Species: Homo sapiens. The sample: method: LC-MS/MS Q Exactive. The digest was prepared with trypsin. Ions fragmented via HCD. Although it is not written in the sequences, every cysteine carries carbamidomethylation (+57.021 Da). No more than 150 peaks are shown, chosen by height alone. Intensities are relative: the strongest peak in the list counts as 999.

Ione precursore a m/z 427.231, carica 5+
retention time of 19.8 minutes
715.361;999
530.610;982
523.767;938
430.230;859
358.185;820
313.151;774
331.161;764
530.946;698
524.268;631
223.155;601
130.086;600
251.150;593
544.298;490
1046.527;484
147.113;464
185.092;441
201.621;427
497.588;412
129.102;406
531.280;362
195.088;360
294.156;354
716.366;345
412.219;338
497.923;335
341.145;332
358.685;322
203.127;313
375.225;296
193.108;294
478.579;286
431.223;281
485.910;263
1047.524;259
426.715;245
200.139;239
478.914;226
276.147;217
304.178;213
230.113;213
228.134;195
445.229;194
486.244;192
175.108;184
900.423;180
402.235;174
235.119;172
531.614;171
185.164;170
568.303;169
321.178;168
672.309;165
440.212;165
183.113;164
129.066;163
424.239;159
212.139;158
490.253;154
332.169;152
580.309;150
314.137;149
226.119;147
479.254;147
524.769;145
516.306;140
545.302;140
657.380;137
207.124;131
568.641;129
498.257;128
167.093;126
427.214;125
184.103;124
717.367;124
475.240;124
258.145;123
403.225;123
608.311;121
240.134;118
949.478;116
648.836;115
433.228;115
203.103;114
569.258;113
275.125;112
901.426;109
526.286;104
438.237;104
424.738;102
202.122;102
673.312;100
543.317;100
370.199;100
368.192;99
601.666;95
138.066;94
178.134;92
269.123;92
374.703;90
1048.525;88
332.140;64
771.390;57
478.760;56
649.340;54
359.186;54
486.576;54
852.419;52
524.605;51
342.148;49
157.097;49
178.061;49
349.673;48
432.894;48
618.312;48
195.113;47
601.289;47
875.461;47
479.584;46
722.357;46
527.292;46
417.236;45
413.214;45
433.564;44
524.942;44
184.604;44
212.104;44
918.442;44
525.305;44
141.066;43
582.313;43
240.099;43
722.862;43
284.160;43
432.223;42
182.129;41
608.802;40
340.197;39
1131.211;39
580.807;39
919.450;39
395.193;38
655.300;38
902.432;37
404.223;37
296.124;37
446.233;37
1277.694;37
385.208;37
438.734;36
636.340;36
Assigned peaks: 147.113 [y1 +K], 375.225 [y3 +VE], 490.253 [y4 +D], 618.312 [y5 +Q], 715.361 [y6 +P], 358.185 [y6^2+], 852.419 [y7 +H], 949.478 [y8 +P], 475.240 [y8^2+], 1046.527 [y9 +P], 523.767 [y9^2+], 580.309 [y10^2+ +I], 648.836 [y11^2+ +H], 432.894 [y11^3+], 478.579 [y12^3+ +H], 497.588 [y13^3+ +G], 530.610 [y14^3+ +V], 568.303 [y15^3+ +L], 203.103 [b2 +TT], 331.161 [b3 +Q], 430.230 [b4 +V], 543.317 [b5 +L], 129.102 [y1-18], 130.086 [y1-17], 258.145 [y2-18], 601.289 [y5-17], 349.673 [y6-17^2+], 185.092 [b2-18], 313.151 [b3-18], 314.137 [b3-17], 412.219 [b4-18], 525.305 [b5-18], 526.286 [b5-17], 175.108 [a2], 402.235 [a4], 157.097 [VG internal], 167.093 [GH-28 internal], 195.088 [GH internal], 195.113 [PP internal], 200.139 [QV-28 internal], 207.124 [PH-28 internal], 212.104 [TQ-18 internal], 223.155 [HI-28 internal], 226.119 [PQ internal], 228.134 [QV internal], 230.113 [TQ internal], 235.119 [PH internal], 251.150 [HI internal], 275.125 [HH internal], 294.156 [VGH internal], 332.169 [PPH internal], 341.145 [PQD internal], 440.212 [PQDV internal], 445.229 [GHHI internal], 569.258 [PQDVE internal], 672.309 [PPHPQD internal], 342.148 [PQD internal iso1], 358.685 [y6^2+ iso1], 359.186 [y6^2+ iso2], 446.233 [GHHI internal iso1], 478.914 [y12^3+ iso1], 497.923 [y13^3+ iso1], 498.257 [y13^3+ iso2], 524.268 [y9^2+ iso1], 524.769 [y9^2+ iso2], 527.292 [b5-17 iso1], 530.946 [y14^3+ iso1], 531.280 [y14^3+ iso2], 531.614 [y14^3+ iso3], 568.641 [y15^3+ iso1], 580.807 [y10^2+ iso1], 649.340 [y11^2+ iso1], 673.312 [PPHPQD internal iso1], 716.366 [y6 iso1], 717.367 [y6 iso2], 1047.524 [y9 iso1], 1048.525 [y9 iso2]
Candidate peptides:
#1 TTQVLVGHHIPPHPQDVEK 0.99
Mods: none
Molecular formula: C95H150N28O28
Calculated monoisotopic mass: 2131.1174 Da
Backbone bonds with an ion: 16 of 18
Taxon: Homo sapiens
Order not shown by the fragments: V17-E18